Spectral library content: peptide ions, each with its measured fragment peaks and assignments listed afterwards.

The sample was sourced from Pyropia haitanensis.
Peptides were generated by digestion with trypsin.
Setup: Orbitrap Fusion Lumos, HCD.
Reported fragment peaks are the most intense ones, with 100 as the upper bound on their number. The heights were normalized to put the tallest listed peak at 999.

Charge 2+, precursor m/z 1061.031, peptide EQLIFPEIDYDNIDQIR
172.380 24
175.119 56 y1
178.200 67
178.239 272
183.148 42
199.180 36 int(LI-CO)
211.144 37
227.104 50 int(PE)
227.176 32 int(LI)
235.141 35
240.098 173 b2-H2O
258.109 331 b2
277.122 37
325.189 107
353.184 301 b3-H2O
371.194 327 b3
405.179 65
416.264 170 y3
417.257 38
438.270 58
455.216 33 int(PEID)
456.292 31
466.267 42 b4-H2O
484.277 61 b4
518.268 41
531.285 41 y4
644.387 36
745.858 39 y12^2+
758.414 205 y6
766.513 30
873.452 60 y7
1036.514 210 y8
1053.016 38
1151.540 171 y9
1264.614 117 y10
1265.641 72
1393.641 60 y11
1473.648 50
1490.718 999 y12
1620.758 48 y13-NH3
1621.709 43
1637.781 410 y13
1750.860 71 y14
1751.838 83
1752.876 56
Estimated confidence: 99%